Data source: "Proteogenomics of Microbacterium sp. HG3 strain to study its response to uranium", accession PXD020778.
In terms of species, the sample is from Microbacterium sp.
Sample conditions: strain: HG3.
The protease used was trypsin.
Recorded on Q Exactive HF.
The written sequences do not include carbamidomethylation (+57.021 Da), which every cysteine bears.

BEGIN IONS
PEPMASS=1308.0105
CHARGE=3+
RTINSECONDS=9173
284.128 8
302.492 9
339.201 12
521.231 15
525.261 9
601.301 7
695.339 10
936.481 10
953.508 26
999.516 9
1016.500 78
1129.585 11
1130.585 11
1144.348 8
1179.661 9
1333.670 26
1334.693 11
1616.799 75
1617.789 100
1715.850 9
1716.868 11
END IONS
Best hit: QIGADNLAAVIIEPIQGEGGFIVPADGFLPAIVDWCR
Match confidence: possible
Observed mass: 3921.010 Da
Fragment assignments: 339.201 [int. PIQ] | 521.231 [y3] | 601.301 [int. PADGFL] | 695.339 [b7-NH3] | 936.481 [b10-NH3] | 953.508 [b10] | 1016.500 [y8] | 1129.585 [y9] | 1130.585 [y9 iso1] | 1179.661 [b12] | 1333.670 [y11] | 1616.799 [y14] | 1617.789 [y14 iso1] | 1715.850 [y15] | 1716.868 [y15 iso1]